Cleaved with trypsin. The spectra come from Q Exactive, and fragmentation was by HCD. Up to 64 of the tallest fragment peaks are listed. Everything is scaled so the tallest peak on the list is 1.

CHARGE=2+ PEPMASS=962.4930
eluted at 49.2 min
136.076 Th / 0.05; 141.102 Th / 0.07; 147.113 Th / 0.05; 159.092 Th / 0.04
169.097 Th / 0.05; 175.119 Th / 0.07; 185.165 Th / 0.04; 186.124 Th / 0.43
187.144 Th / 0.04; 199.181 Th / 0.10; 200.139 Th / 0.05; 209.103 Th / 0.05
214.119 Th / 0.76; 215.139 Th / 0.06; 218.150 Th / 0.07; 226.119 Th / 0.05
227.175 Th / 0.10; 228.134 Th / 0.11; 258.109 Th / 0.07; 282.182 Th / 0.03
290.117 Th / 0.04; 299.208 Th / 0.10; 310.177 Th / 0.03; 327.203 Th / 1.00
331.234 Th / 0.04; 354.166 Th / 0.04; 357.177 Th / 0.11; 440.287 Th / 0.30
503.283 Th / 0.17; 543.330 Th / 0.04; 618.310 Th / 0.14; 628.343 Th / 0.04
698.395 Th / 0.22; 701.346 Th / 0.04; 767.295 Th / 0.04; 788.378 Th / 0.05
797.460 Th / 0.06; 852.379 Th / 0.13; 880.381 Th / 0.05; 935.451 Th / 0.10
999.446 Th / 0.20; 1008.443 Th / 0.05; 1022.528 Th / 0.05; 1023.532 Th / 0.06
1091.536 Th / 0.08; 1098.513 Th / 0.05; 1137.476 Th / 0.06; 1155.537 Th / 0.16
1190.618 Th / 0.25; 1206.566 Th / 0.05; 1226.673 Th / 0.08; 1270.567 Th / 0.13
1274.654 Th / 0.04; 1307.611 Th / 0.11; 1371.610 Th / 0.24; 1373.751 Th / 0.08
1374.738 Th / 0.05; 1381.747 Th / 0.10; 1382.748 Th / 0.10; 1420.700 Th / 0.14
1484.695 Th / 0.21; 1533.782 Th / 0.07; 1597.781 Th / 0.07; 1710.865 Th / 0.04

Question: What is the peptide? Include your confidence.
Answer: NVLIITDGVFSM[Oxidation]DGDIAK (confident, 99%)

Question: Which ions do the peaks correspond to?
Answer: 147.113 is y1 +K, 218.150 is y2 +A, 331.234 is y3 +I, 503.283 is y5 +GD, 618.310 is y6 +D, 852.379 is y8 +SM[Oxidation], 999.446 is y9 +F, 1098.513 is y10 +V, 1155.537 is y11 +G, 1270.567 is y12 +D, 1371.610 is y13 +T, 1484.695 is y14 +I, 1597.781 is y15 +I, 1710.865 is y16 +L, 214.119 is b2 +NV, 327.203 is b3 +L, 440.287 is b4 +I, 200.139 is y2-H2O, 701.346 is y7-CH4SO, 788.378 is y8-CH4SO, 935.451 is y9-CH4SO, 1091.536 is y11-CH4SO, 1206.566 is y12-CH4SO, 1307.611 is y13-CH4SO, 1420.700 is y14-CH4SO, 1533.782 is y15-CH4SO, 310.177 is b3-NH3, 186.124 is a2, 299.208 is a3, 187.144 is internal IT-CO, 199.181 is internal LI-CO, 215.139 is internal IT, 227.175 is internal LI, 357.177 is internal GDIA
Probably co-isolated: AAM[Oxidation]M[Oxidation]LFGSWVVPQIQGR, charge 2, m/z 961.99; its peaks: 175.119 is y1, 290.117 is b3, 698.395 is y6, 797.460 is y7, 1226.673 is y11